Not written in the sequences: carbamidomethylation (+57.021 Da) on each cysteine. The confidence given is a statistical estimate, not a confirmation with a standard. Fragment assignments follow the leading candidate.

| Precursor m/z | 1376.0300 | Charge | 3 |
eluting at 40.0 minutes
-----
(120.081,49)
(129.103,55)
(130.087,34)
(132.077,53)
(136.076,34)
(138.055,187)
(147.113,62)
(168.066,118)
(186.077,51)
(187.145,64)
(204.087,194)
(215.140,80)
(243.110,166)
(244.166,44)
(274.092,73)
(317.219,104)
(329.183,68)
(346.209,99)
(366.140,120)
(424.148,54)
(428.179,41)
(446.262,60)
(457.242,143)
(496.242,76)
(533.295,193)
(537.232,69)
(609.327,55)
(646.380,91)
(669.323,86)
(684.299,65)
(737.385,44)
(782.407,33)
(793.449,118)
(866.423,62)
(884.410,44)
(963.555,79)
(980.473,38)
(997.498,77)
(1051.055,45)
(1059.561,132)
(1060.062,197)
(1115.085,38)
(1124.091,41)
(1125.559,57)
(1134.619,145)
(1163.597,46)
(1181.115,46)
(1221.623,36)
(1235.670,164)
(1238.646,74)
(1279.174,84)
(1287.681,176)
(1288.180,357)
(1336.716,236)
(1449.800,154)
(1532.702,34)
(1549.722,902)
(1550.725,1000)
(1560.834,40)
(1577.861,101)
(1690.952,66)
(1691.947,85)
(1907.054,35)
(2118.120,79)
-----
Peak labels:
y1 +K 147.113
y3 +GL 317.219
y4 +E 446.262
y5 +S 533.295
y6 +L 646.380
y7 +F 793.449
y9 +GL 963.555
y11 +GN 1134.619
y12 +T 1235.670
y13 +T 1336.716
y14 +L 1449.800
y15 +Q 1577.861
y16 +L 1690.952
y20 2118.120
y20++ 1059.561
y24++ 1287.681
y1-H2O 129.103
y1-NH3 130.087
y12-H2O++ 609.327
y15-NH3 1560.834
y20-NH3++ 1051.055
y21-NH3++ 1115.085
y24-NH3++ 1279.174
int(TLN) 329.183
int(QPDS) 428.179
int(TLNQ) 457.242
int(PDSQLQ) 669.323
immonium F 120.081
y20++ isotope 1060.062
y24++ isotope 1288.180
y16 isotope 1691.947
Best match: EAQIHEGFQELLRTLNQPDSQLQLTTGNGLFLSEGLK picked at isotope +1
Certainty: doubtful, 30%
Lower-ranked matches: EAQIHEGFQELLRTLNQ[Deamidated]PDSQLQLTTGNGLFLSEGLK - doubtful, 20%; EAQIHEGFQELLRTLN[Deamidated]QPDSQLQLTTGNGLFLSEGLK - doubtful, 15%; EAQ[Deamidated]IHEGFQELLRTLNQPDSQLQLTTGNGLFLSEGLK - doubtful, 15%
Measured neutral mass: 4125.068 Da (M+1 peak)

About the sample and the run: Material from Homo sapiens was analysed. Conditions of this sample: material: blood plasma; clinical group: obesity; extract: undepleted plasma digest. Fragmentation: HCD.